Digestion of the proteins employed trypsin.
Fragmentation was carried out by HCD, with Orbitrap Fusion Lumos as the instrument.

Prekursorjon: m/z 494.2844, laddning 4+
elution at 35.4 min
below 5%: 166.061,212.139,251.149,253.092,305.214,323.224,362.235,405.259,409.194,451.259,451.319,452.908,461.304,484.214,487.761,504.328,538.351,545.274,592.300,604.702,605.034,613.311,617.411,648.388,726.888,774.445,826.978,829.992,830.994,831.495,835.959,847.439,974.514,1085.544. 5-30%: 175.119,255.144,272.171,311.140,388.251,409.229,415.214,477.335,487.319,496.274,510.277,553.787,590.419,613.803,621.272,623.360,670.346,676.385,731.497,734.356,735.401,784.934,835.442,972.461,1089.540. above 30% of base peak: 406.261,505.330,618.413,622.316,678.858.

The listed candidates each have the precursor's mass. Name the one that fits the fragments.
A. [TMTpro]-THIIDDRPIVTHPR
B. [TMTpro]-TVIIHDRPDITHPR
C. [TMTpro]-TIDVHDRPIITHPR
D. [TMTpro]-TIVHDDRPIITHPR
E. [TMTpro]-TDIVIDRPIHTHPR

B, [TMTpro]-TVIIHDRPDITHPR. Matched b and y ions by option: 6 for A, 20 for B, 9 for C, 12 for D and 6 for E.

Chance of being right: 99%
What each peak is: 175.119 [y1], 272.171 [y2], 409.229 [y3], 510.277 [y4], 623.360 [y5], 835.442 [y7], 496.274 [y8^2], 553.787 [y9^2], 622.316 [y10^2], 415.214 [y10^3], 678.858 [y11^2], 452.908 [y11^3], 735.401 [y12^2], 784.934 [y13^2], 406.261 [b1], 505.330 [b2], 618.413 [b3], 731.497 [b4], 676.385 [b9^2], 451.259 [b9^3], 255.144 [y2-NH3], 974.514 [y8-NH3], 487.761 [y8-NH3^2], 1089.540 [y9-NH3], 545.274 [y9-NH3^2], 613.311 [y10-H2O^2], 613.803 [y10-NH3^2], 670.346 [y11-NH3^2], 726.888 [y12-NH3^2], 487.319 [b2-H2O], 774.445 [b11-H2O^2], 477.335 [a2], 590.419 [a3], 251.149 [internal IH], 253.092 [internal HD], 409.194 [internal HDR], 484.214 [internal DRPD], 305.214 [tag ion]